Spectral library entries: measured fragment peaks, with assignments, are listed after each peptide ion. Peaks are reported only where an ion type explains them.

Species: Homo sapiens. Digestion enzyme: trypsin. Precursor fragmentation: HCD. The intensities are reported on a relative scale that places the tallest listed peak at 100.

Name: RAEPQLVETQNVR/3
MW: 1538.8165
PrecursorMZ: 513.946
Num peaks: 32
101.07 23 imm(Q)
102.06 23 imm(E)
112.09 11 imm(R-NH3)
157.11 3 y1-H2O
158.09 11 y1-NH3
175.12 56 y1
226.12 19 internal PQ
228.15 8 b2
230.11 3 internal TQ
243.11 3 internal QN
257.16 4 y2-NH3
274.19 4 y2
291.65 10 b5 2+
329.19 11 a3
357.19 48 b3
371.20 4 y3-NH3
388.23 13 y3
454.24 9 b4
499.26 4 y4-NH3
516.29 15 y4
535.29 9 y9-NH3 2+
582.30 100 b5
617.34 44 y5
667.39 54 a6
695.38 47 b6
728.37 21 y6-H2O
729.36 8 y6-NH3
746.38 72 y6
766.45 9 a7
794.45 9 b7
845.45 28 y7
958.53 8 y8
Certainty: 99%

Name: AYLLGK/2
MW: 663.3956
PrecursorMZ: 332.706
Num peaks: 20
129.10 15 y1-H2O
130.09 6 y1-NH3
136.08 97 imm(Y)
147.11 13 y1
186.12 14 y2-H2O
187.11 4 y2-NH3
199.18 14 internal LL-CO
204.13 78 y2
207.11 100 a2
227.18 6 internal LL
235.11 22 b2
249.16 8 internal YL-CO
277.16 7 internal YL
284.20 2 internal LLG
297.19 2 y5 2+
299.21 1 y3-H2O
317.22 47 y3
348.19 2 b3
430.30 70 y4
593.37 17 y5
Certainty: 98%

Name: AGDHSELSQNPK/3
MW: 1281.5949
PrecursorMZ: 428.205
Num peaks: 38
129.07 8 b2
129.10 25 y1-H2O
130.09 10 y1-NH3
147.11 21 y1
216.10 13 a3
217.08 6 internal SE
225.10 19 internal HS
226.16 18 y2-H2O
244.17 100 y2
253.09 15 internal DH
310.11 22 internal GDH
330.14 7 internal SQN
336.13 5 internal HSE-H2O
341.18 16 y3-NH3
353.16 14 a4
354.14 7 internal HSE
358.21 34 y3
381.15 12 b4
397.15 14 internal GDHS
450.17 9 b5-H2O
468.18 18 b5
468.25 9 y4-H2O
469.24 20 y4-NH3
486.27 14 y4
511.26 7 y9-H2O 2+
520.26 12 y9 2+
556.27 7 y5-NH3
569.23 7 a6
573.30 69 y5
579.22 20 b6-H2O
597.23 32 b6
597.28 11 y11-H2O 2+
606.28 12 y11 2+
686.38 17 y6
710.31 9 b7
815.43 11 y7
884.45 9 y8-H2O
902.46 27 y8
Certainty: 99%

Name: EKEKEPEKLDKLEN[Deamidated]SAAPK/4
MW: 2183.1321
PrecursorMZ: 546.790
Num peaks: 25
60.04 3 imm(S)
70.07 40 imm(P)
74.06 6 y1 2+
84.04 12 imm(E-H2O)
84.08 23 imm(K-NH3)
86.10 31 imm(L/I)
102.05 16 a1
129.10 41 y1-H2O
130.09 3 y1-NH3
147.11 9 y1
226.15 8 y2-H2O
240.13 15 b2-H2O
244.16 28 y2
315.20 5 y3
473.27 20 y5
514.27 8 y14 3+
514.61 11 y14 3+ 13C
532.95 5 b13 3+
542.28 75 prec-H2O 4+
542.54 100 prec-NH3 4+
588.30 10 y6
599.99 2 y16 3+
626.31 6 b5-H2O
643.01 3 y17 3+
717.34 5 y7
Certainty: 99%

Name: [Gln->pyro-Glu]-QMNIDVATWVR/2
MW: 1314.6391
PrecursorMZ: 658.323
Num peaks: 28
101.07 14 imm(Q)
104.05 4 imm(M)
143.12 7 internal VA-CO
158.09 13 y1-NH3
159.09 41 imm(W)
171.11 7 internal VA
175.12 59 y1
200.14 23 internal NI-CO
201.12 12 internal ID-CO
215.08 20 a2
228.13 13 internal NI
229.12 7 internal ID
243.08 33 b2
257.16 12 y2-NH3
274.19 12 y2
343.16 8 internal NID
357.12 100 b3
442.21 30 a4
443.24 9 y3-NH3
460.26 13 y3
470.20 14 b4
561.31 20 y4
585.23 6 b5
632.35 55 y5
731.42 51 y6
828.43 8 y7-H2O
846.44 92 y7
959.52 7 y8
Certainty: 90%

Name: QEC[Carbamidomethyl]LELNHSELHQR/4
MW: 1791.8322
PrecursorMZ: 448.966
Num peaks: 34
215.14 39 internal LE-CO
220.62 41 y3 2+
240.10 22 b2-H2O
241.08 37 b2-NH3
243.13 26 internal LE
252.11 29 internal NH
258.11 16 b2
277.16 57 y4 2+
302.82 30 y7 3+
303.18 79 y2
378.53 34 y9 3+
385.20 34 y6 2+
400.13 44 b3-H2O
401.11 68 b3-NH3
403.16 18 internal EC[Carbamidomethyl]L
421.54 23 y10 3+
440.23 54 y3
444.46 72 prec-H2O 4+
444.72 100 prec-H2O 4+ 13C
453.73 98 y7 2+
459.24 31 y11 3+
502.24 41 y8-NH3 2+
510.75 77 y8 2+
553.32 39 y4
558.78 34 y9-NH3 2+
567.29 94 y9 2+
611.76 18 b10-H2O 2+
622.81 57 y10-H2O 2+
631.82 80 y10 2+
642.26 55 b5-H2O
682.36 37 y5
688.36 32 y11 2+
769.39 100 y6
906.45 19 y7
Certainty: 99%